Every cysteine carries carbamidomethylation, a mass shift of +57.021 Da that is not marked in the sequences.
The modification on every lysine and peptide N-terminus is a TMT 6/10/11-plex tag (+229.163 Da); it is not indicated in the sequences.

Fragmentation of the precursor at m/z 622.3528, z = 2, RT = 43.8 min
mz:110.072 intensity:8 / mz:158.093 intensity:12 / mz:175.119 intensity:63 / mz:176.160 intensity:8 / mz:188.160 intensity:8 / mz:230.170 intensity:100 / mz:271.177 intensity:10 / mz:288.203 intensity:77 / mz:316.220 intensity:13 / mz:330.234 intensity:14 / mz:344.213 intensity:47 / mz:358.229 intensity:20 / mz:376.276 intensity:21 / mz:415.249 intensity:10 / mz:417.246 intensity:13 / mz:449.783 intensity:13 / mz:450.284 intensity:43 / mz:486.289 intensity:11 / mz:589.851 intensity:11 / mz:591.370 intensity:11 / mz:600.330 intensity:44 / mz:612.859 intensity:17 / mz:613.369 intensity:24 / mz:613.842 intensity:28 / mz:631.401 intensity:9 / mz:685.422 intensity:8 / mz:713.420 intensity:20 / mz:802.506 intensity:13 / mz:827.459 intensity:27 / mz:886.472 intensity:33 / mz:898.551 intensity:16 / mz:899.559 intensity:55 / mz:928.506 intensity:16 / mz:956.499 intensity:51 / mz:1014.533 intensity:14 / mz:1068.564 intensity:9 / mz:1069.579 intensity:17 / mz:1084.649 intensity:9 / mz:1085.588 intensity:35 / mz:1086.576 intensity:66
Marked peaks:
* 175.12 = y1 +R
* 288.20 = y2 +I
* 417.25 = y3 +E
* 886.47 = y8
* 358.23 = b1 +Q
* 415.25 = b2 +G
* 486.29 = b3 +A
* 600.33 = b4 +N
* 713.42 = b5 +I
* 827.46 = b6 +N
* 956.50 = b7 +E
* 1069.58 = b8 +I
* 158.09 = y1-NH3
* 271.18 = y2-NH3
* 330.23 = a1
* 685.42 = a5
* 928.51 = a7
* 613.84 = prec-NH3^2
* 230.17 = tag ion
Shortlist: {"QGANINEIR": 0.99}
Modifications: only the fixed ones | Error: +2.2 ppm | Bond coverage: 8 of 8 | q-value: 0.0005 | From protein: Poly(rC)-binding protein 1 (Pcbp1, P60335) | Order not fixed by the main ion series: none

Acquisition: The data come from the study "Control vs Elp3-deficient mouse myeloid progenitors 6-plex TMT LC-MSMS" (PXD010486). The specimen is from Mus musculus. Conditions of this sample: material: bone marrow myeloid progenitor cells (Lineage- Sca1- Kit+); genotypes mixed: control (Elp3 floxed) and Elp3-deficient (Elp3 floxed vav-iCre), 3 each. The proteins underwent trypsin digestion. The spectra were recorded on Q Exactive.